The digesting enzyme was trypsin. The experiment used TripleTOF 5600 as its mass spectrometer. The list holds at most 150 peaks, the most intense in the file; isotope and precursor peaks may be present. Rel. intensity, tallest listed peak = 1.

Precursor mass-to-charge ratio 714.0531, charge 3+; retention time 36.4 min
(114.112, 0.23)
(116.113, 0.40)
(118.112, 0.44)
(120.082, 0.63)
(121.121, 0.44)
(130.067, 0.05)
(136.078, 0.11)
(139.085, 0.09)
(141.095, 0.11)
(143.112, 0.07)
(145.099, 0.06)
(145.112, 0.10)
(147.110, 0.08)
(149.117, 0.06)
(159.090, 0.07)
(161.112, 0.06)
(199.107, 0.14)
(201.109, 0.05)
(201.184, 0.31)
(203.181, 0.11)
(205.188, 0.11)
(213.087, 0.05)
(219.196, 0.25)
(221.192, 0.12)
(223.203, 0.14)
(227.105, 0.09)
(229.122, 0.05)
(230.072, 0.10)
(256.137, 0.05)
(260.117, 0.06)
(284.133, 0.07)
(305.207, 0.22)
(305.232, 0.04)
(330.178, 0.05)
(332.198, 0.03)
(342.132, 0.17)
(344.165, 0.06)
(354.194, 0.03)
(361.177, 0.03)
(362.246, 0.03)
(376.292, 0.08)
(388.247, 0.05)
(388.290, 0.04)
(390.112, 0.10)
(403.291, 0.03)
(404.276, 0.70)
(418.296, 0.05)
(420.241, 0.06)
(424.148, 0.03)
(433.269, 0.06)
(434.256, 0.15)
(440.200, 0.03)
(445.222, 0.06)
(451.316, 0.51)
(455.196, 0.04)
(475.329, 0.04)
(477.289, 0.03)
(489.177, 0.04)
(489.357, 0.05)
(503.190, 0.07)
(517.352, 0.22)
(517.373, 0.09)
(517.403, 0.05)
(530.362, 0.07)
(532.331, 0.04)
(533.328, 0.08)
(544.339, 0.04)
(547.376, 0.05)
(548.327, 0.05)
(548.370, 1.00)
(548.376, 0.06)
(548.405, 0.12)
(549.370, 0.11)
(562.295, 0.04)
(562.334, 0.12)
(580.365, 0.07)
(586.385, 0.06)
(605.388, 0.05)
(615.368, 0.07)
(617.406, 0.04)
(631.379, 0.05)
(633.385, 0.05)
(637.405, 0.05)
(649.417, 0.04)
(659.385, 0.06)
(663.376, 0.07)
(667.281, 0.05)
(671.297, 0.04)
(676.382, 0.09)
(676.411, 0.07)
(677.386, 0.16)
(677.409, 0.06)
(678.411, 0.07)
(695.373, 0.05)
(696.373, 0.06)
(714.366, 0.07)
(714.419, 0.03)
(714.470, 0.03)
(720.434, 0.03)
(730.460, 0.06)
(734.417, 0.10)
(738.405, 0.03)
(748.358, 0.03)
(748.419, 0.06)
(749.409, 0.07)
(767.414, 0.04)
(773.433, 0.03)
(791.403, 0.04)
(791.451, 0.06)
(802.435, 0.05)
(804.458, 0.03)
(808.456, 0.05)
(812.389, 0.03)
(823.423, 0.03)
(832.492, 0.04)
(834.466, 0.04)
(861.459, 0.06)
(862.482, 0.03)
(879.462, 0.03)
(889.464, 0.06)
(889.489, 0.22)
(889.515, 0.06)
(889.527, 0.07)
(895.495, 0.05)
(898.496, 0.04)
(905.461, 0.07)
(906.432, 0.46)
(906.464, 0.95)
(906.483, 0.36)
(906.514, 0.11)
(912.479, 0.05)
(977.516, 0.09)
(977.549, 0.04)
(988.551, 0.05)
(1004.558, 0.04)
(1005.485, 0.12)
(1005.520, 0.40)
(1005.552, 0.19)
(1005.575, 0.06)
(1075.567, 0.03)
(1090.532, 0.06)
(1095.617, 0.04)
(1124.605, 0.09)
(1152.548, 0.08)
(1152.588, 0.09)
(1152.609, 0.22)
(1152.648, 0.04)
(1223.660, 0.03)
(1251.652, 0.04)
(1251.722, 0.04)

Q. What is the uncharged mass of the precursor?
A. From (m/z − 1.00728) × 3 we get 2139.137 Da.

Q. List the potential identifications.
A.
* [+304.2054]-VLC[+57.0215]GGDVFVPEDPK[+304.2054] (near certain, 99%)

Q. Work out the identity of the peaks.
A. reporter (114.112) | reporter (116.113) | reporter (118.112) | reporter (121.121) | y3++ (332.198) | a1 (376.292) | b1 (404.276) | y1 (451.316) | b2 (517.373) | y2-H2O (530.362) | y2 (548.370) | y2 isotope (549.370) | b3-H2O (659.385) | b3 (677.386) | y10-NH3++ (695.373) | b4 (734.417) | b5-H2O (773.433) | b5 (791.451) | y12++ (812.389) | y5 (889.489) | b6 (906.464) | y6 (988.551) | b7 (1005.520) | a8 (1124.605) | b8 (1152.609) | b9 (1251.652)